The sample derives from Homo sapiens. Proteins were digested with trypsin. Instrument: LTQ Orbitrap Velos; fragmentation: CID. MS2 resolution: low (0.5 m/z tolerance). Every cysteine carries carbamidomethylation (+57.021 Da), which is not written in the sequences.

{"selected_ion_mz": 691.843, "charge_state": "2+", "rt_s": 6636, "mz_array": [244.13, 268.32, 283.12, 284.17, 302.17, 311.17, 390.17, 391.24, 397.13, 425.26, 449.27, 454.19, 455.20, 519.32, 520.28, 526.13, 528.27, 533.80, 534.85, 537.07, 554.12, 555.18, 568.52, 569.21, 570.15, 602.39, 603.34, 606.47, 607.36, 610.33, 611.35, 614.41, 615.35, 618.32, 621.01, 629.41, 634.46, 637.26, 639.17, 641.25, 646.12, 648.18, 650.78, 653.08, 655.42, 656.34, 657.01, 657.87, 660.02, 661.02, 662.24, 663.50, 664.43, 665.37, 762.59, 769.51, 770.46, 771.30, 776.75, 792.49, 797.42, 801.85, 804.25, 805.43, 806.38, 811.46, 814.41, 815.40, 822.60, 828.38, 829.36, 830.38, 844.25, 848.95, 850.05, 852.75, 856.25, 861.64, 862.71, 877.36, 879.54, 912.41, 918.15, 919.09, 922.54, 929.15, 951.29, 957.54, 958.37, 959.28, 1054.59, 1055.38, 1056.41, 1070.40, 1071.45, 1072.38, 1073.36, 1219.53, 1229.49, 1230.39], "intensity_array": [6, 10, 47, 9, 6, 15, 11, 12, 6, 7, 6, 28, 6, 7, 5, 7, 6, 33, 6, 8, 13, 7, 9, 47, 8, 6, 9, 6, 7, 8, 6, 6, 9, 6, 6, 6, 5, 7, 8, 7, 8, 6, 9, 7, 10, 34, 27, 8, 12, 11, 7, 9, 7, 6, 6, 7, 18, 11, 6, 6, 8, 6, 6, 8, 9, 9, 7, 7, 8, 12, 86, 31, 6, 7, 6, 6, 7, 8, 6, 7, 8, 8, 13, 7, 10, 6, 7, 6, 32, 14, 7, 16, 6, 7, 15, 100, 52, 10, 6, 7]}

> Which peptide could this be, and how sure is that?
1. YFNEFLDGELK(+8) (prob. 99%)

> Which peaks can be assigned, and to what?
283.12 is a2, 311.17 is b2, 454.19 is y4, 455.20 is y4 iso1, 526.13 is a4, 537.07 is b4-NH3, 554.12 is b4, 569.21 is y5, 570.15 is y5 iso1, 610.33 is y10 2+, 814.41 is b6, 829.36 is y7, 830.38 is y7 iso1, 958.37 is y8, 959.28 is y8 iso1, 1055.38 is y9-NH3, 1056.41 is y9-NH3 iso1, 1072.38 is y9, 1073.36 is y9 iso1, 1219.53 is y10